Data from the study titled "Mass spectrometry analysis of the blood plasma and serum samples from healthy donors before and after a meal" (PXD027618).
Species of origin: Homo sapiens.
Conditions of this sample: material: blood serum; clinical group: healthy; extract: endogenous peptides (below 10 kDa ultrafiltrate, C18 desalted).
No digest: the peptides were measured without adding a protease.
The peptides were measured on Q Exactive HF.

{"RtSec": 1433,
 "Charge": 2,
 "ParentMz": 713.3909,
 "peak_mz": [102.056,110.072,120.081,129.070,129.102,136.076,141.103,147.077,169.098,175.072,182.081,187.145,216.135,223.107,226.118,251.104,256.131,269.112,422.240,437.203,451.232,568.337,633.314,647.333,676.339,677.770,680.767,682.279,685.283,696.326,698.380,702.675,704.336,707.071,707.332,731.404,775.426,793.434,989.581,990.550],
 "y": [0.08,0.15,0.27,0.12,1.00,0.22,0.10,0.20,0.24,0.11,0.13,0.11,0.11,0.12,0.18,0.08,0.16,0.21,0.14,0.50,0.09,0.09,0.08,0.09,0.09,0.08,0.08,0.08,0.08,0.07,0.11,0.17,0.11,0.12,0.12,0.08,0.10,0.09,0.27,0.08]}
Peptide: TLKPQPQPVPASY - 0.90
Mods: none
Molecular formula: C66H104N16O19
Theoretical neutral mass: 1424.7664 Da
Mass error: +0.6 ppm
Intensity explained: 30%
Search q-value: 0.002
Organism: Homo sapiens
Neutral mass: 1424.767 Da
What each peak is: 182.081 y_1 | 269.112 y_2 | 437.203 y_4 | 633.314 y_6 | 568.337 b_5 | 989.581 b_9 | 251.104 y_2-H2O | 187.145 a_2 | 422.240 internal PQPV | 451.232 internal PQPQ | 136.076 Y immonium